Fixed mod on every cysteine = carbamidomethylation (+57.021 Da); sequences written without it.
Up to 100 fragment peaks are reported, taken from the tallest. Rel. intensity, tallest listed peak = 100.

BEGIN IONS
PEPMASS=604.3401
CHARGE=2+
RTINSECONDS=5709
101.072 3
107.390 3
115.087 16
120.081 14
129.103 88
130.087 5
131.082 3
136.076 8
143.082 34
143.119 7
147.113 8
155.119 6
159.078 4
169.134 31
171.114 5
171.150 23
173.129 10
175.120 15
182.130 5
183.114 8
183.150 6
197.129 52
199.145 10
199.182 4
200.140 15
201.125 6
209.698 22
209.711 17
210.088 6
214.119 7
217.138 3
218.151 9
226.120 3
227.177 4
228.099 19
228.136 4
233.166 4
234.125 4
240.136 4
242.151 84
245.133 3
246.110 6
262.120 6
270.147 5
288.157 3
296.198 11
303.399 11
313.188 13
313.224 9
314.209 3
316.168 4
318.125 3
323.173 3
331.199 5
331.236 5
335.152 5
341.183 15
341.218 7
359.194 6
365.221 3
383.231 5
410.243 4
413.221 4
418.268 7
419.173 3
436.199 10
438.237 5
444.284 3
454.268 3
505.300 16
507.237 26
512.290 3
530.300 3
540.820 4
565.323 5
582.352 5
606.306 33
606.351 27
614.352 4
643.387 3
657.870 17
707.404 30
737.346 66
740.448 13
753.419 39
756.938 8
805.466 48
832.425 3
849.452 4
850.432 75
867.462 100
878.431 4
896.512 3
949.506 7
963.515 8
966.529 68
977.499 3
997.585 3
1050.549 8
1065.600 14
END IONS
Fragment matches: 115.087 = a(2) | 120.081 = imm. F | 129.103 = y(1)-H2O | 130.087 = y(1)-NH3 | 143.082 = b(2) | 147.113 = y(1) | 200.140 = y(2)-H2O | 201.125 = y(2)-NH3 | 218.151 = y(2) | 242.151 = b(3) | 270.147 = internal SSL-H2O | 288.157 = internal SSL | 313.188 = internal VVN | 313.224 = y(3)-H2O | 314.209 = y(3)-NH3 | 331.236 = y(3) | 341.218 = b(4) | 418.268 = y(4) | 438.237 = b(5)-NH3 | 505.300 = y(5) | 606.351 = y(6) | 753.419 = y(7) | 849.452 = y(8)-H2O | 850.432 = y(8)-NH3 | 867.462 = y(8) | 949.506 = y(9)-NH3 | 966.529 = y(9) | 1065.600 = y(10)
Suggested sequence: AAVVNFTSSLAK
Confidence in the match: very strong, 99%
Competing matches: nothing close
Modified residues: none
Precursor error: +4.0 ppm
Backbone bonds with an ion: 10 of 11
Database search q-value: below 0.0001
Probable second peptide in the scan: ASSILMVATCR [z=2] - 159.078 = b(2) | 175.120 = y(1) | 246.110 = b(3) | 335.152 = y(2) | 359.194 = b(4) | 436.199 = y(3) | 507.237 = y(4) | 606.306 = y(5) | 737.346 = y(6) | 963.515 = y(8) | 1050.549 = y(9)

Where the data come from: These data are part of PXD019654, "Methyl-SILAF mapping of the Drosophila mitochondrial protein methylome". Taxon: Drosophila melanogaster. The digesting enzyme was trypsin. Fragmentation: HCD.